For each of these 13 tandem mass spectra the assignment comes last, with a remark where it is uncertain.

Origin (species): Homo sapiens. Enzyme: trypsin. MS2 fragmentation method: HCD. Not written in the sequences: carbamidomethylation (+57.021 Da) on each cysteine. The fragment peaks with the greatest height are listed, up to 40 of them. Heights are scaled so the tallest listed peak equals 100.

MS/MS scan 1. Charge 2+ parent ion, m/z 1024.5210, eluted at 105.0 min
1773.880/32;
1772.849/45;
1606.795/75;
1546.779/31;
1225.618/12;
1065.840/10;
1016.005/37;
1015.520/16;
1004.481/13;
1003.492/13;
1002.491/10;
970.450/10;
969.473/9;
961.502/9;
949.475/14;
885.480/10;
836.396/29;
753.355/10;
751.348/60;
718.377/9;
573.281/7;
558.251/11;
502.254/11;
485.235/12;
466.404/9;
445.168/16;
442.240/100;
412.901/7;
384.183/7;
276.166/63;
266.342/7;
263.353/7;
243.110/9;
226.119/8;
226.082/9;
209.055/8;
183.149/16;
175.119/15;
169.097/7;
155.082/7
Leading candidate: ARVDSFFYILGYNPETR (90%)
Chemical formula: C95H138N24O27 | Taxon: Homo sapiens
Fragment matches:
b4	442.240
y13	1606.795
y2	276.166
b15	1772.849
p-NH3 2+	1016.005
b13	1546.779
y7	836.396
p-H2O 2+	1015.520
y1	175.119
y8	949.475
y4-NH3	485.235
y10	1225.618
y4	502.254

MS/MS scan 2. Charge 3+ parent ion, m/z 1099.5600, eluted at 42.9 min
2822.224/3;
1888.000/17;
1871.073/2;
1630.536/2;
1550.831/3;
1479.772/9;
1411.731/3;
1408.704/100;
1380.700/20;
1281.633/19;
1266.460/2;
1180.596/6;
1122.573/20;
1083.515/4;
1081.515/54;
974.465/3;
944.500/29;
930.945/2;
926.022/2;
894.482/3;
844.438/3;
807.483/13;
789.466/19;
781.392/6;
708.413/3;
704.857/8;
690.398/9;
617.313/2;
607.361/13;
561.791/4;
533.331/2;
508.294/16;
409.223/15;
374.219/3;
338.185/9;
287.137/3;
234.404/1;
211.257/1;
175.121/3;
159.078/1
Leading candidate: (carb)-M(ox)KETAEAYLGKKVTHAVVTVPAYFNDAQR (90%)
Chemical formula: C146H230N40O45S | Taxon: Homo sapiens
Fragment matches:
y9	1081.515
y17 2+	944.500
y12	1380.700
b11	1281.633
y17	1888.000
int VTHA	409.223
y13	1479.772
int VTH	338.185
y10	1180.596
y15 2+	844.438
y3	374.219
y1	175.121
y14	1550.831

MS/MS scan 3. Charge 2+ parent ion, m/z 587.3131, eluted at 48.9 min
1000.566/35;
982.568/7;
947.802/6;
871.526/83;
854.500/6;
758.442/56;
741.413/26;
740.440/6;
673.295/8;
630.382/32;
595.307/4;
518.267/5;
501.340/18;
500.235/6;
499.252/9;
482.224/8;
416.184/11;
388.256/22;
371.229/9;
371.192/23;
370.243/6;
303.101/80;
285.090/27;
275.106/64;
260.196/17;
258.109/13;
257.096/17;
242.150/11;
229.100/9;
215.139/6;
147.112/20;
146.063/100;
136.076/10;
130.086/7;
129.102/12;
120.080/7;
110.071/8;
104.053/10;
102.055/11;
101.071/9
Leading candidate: (ac)-MEIQEIQLK (50%) or (ac)-MELQEIQLK (50%)
The I/L forms fit the peaks equally well.
Fragment matches (first sequence):
a1	146.063
y7	871.526
b2	303.101
a2	275.106
y6	758.442
y8	1000.566
y5	630.382
b2-H2O	285.090
y6-NH3	741.413
int EIQ	371.192
y3	388.256
y1	147.112
y4	501.340
y2	260.196
int QE	258.109
y1-H2O	129.102
int IQ	242.150
imm(E)	102.055
b3	416.184
imm(M)	104.053
int QEIQ	499.252
imm(Q)	101.071
y3-NH3	371.229
y1-NH3	130.086
y3-H2O	370.243
y7-NH3	854.500
int EIQE	500.235

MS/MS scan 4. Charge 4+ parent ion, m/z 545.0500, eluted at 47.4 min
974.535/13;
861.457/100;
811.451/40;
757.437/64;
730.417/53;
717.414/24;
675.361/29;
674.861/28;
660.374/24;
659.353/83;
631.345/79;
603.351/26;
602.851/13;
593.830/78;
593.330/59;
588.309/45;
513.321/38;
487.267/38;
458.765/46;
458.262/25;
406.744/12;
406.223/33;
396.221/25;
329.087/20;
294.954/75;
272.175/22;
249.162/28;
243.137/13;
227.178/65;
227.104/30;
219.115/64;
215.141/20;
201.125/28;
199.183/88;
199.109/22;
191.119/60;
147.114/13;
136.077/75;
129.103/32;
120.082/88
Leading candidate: (carb)-GLFGKKEMRILMVGLDAAGK (90%)
Chemical formula: C96H165N27O26S2 | Taxon: Homo sapiens
Fragment matches:
y9	861.457
imm(F)	120.082
y7	631.345
b10-NH3 2+	593.830
b10-H2O 2+	593.330
y8	730.417
y1-H2O	129.103
y1	147.114
y10	974.535

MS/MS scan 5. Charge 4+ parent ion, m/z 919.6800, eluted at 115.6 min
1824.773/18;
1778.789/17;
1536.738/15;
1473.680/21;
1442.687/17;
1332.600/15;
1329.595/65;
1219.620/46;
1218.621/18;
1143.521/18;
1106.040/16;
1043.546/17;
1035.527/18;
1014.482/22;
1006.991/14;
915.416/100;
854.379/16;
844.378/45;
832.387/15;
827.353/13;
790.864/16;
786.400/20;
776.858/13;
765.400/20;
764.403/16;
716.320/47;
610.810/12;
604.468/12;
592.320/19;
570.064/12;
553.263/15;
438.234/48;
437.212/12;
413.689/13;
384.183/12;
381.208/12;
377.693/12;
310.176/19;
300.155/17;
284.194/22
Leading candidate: DAIN(deam)QGMDEELERDEKVFLLGEEVAQYDGAYK (50%) or DAINQ(deam)GMDEELERDEKVFLLGEEVAQYDGAYK (30%)
Localization is not certain.
Taxon: Homo sapiens
Fragment matches (first sequence):
y8	915.416
y12	1329.595
y4	438.234
y6	716.320
y7	844.378
y9	1014.482
int LLG	284.194
y2	310.176
y10	1143.521
y13	1442.687
b3	300.155
y5	553.263
y7-H2O 2+	413.689
y7-NH3	827.353
y3	381.208

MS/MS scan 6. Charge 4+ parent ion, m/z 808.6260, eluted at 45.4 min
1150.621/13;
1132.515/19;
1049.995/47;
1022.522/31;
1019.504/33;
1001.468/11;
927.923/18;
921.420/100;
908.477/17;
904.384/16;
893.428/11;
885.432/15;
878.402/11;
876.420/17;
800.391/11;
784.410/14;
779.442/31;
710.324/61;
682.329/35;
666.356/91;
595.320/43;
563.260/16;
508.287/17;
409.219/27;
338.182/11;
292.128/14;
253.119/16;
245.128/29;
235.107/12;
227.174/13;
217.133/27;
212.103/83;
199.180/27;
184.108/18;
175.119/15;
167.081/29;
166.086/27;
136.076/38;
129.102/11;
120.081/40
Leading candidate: ERYNFPNPNPFVEDDMDKNEIASVAYR at M+1 (90%)
Chemical formula: C142H208N38O47S | Taxon: Homo sapiens
Fragment matches:
b7	921.420
y6	666.356
int PN	212.103
b5	710.324
y18 2+	1049.995
y5	595.320
imm(F)	120.081
imm(Y)	136.076
a5	682.329
y9	1022.522
y7	779.442
int FP	245.128
int FP-CO	217.133
y3	409.219
b9	1132.515
y16 2+	927.923
int PN-CO	184.108
y4	508.287
y8	908.477
b7-NH3	904.384
b4	563.260
y1	175.119
y10	1150.621
int AY	235.107
a7	893.428
y17 2+	1001.468
y15 2+	878.402
y2	338.182

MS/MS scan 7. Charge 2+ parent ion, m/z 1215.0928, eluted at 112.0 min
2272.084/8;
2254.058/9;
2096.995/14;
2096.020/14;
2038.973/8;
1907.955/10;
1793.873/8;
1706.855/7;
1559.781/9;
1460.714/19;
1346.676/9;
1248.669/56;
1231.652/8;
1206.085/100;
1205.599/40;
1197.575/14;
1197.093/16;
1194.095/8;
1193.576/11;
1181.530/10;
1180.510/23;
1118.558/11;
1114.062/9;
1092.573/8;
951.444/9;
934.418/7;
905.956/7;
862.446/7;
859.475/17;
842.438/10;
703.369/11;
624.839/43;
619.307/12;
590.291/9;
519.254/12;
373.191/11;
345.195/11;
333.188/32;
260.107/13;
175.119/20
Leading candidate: AMGIMNSFVNDIFERIAGEASR at M+1 (90%)
Chemical formula: C104H166N30O33S2
Fragment matches:
p-NH3 2+	1206.085
y11	1248.669
y11 2+	624.839
p-H2O 2+	1205.599
y3	333.188
b11	1180.510
y1	175.119
y13-NH3	1460.714
y8	859.475
b3	260.107
y5	519.254
y10-NH3	1118.558
a4	345.195
b4	373.191
y7	703.369
y6	590.291
b21	2254.058
y14-NH3	1559.781
y12-NH3	1346.676
b9	951.444
y16-NH3	1793.873
y18-NH3	2038.973
y11-NH3	1231.652
y15-NH3	1706.855
y16 2+	905.956
y15 2+	862.446
b9-NH3	934.418

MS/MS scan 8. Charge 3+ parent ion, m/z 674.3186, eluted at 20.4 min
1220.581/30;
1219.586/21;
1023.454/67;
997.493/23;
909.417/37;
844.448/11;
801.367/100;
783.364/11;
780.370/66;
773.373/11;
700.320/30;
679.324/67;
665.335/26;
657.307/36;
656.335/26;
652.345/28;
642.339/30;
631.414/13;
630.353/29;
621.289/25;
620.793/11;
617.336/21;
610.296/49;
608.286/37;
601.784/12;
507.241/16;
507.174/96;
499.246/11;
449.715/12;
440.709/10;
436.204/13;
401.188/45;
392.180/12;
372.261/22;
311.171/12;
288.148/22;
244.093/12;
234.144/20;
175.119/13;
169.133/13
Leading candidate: MRPNSNTPVNETATASDSK at M+1 (90%)
Chemical formula: C80H134N26O33S | Taxon: Homo sapiens
Fragment matches:
b7	801.367
y7	679.324
y10	1023.454
y8	780.370
y12 2+	610.296
b7 2+	401.188
y6	608.286
y9	909.417
y12 13C	1220.581
b6	700.320
b11 2+ 13C	621.289
b9	997.493
b2	288.148
y12	1219.586
y2	234.144
y5	507.241
y4	436.204
b8 2+	449.715
y12-NH3 2+	601.784
b7-H2O 2+	392.180
int NE	244.093
int PVN	311.171
b4	499.246
b7-H2O	783.364
a7	773.373
b11 2+	620.793
b8-H2O 2+	440.709

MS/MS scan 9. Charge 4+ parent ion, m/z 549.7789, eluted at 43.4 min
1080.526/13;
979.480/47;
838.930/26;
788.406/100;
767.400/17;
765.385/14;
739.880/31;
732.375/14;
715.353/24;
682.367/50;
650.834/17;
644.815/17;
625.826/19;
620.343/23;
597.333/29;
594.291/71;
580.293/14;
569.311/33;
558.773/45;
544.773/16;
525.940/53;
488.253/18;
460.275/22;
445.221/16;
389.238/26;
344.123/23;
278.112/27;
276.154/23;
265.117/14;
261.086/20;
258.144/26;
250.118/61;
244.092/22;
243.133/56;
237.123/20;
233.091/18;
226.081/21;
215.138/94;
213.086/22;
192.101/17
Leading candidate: IENYTPDLPRADVDHAIEK (99%)
Chemical formula: C96H150N26O33 | Taxon: Homo sapiens
Fragment matches:
y14 2+	788.406
a2	215.138
int NY-CO	250.118
b2	243.133
y14 3+	525.940
y12 2+	682.367
y9-H2O	979.480
y13 2+	739.880
y5	597.333
int NY	278.112
y2-H2O	258.144
y3	389.238
y15 2+	838.930
y2	276.154
y4	460.275
int EN	244.092
int PD	213.086
int EN-H2O	226.081
int YT-CO	237.123
y11 2+	625.826
int YT	265.117

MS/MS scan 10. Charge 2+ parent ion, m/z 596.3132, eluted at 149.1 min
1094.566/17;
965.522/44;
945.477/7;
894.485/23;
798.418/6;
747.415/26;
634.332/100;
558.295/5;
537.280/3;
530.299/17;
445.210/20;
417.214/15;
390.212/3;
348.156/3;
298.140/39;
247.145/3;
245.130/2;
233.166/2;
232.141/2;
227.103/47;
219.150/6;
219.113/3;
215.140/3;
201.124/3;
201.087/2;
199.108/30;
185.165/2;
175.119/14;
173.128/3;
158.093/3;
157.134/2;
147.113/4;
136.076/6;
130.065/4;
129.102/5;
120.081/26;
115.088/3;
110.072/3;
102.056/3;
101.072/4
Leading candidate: PEAFLPFSAGR (99%)
Chemical formula: C56H82N14O15
Fragment matches:
y6	634.332
b2	227.103
y9	965.522
b3	298.140
a2	199.108
imm(F)	120.081
y7	747.415
y8	894.485
b4	445.210
y10	1094.566
a5	530.299
a4	417.214
y1	175.119
b5	558.295
int EAF	348.156
int AF	219.113
y5	537.280
y1-NH3	158.093
y4	390.212
imm(E)	102.056
int PF	245.130
y2	232.141
int EA	201.087

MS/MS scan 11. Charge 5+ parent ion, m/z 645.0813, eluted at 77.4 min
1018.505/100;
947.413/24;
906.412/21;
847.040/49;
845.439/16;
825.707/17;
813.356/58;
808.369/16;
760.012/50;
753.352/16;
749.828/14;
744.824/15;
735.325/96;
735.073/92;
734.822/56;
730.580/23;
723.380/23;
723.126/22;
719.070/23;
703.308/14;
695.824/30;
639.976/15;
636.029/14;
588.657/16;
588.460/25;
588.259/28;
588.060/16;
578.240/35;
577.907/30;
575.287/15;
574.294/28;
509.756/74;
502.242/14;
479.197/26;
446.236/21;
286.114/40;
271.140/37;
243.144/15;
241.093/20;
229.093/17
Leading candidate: GGGGGPGGWTCGLCHSWFPERDEYVAHM(ox)K (90%)
Chemical formula: C140H197N41O42S3 | Taxon: Homo sapiens
Fragment matches:
y19 3+	813.356
y18 3+	760.012
y20 3+	847.040
b5	286.114
y11 2+	695.824
b8-H2O	479.197
b4	229.093
y4	502.242
y16 3+	703.308

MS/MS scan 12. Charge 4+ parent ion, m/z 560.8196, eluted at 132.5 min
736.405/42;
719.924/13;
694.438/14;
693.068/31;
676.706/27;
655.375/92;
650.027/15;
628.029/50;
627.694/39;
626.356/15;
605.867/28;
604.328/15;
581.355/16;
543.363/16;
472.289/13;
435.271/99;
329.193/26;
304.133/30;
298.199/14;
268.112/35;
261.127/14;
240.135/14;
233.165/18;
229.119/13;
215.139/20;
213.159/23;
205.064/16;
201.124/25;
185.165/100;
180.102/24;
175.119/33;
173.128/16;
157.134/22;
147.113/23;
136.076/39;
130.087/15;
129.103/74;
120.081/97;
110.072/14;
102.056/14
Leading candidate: VIM(ox)ATNRIDILDSALLRPGR (90%)
Chemical formula: C96H170N30O29S | Taxon: Homo sapiens
Fragment matches:
a2	185.165
y8 2+	435.271
y17 3+ 13C	628.029
y17 3+	627.694
y1	175.119
y11 2+	605.867
y18 3+	676.706
y3	329.193
b2	213.159
y5-NH3	581.355
y6-NH3	694.438
y13 2+	719.924

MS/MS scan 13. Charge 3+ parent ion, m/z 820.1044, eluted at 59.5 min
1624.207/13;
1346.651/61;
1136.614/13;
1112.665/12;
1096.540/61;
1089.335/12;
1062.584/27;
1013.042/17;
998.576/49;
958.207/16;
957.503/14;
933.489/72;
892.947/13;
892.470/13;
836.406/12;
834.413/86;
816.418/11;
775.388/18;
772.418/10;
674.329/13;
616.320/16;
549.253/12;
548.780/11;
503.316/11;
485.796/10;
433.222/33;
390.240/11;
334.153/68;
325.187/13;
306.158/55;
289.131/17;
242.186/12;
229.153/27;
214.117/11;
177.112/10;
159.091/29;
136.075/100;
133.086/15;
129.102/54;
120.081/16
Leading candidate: WFVLKPNIISYYVSEDLKDK at M+1 (90%)
Chemical formula: C118H177N25O32 | Taxon: Homo sapiens
Fragment matches:
imm(Y)	136.075
y7	834.413
y8	933.489
b2	334.153
y11	1346.651
y9	1096.540
a2	306.158
y1-H2O	129.102
b8	998.576
b3	433.222
imm(W)	159.091
y18 2+	1062.584
y17 2+	1013.042
imm(F)	120.081
int PNI	325.187
y15 2+	892.470
int LK	242.186
y3	390.240
y9 2+	548.780
y4	503.316
y7-H2O	816.418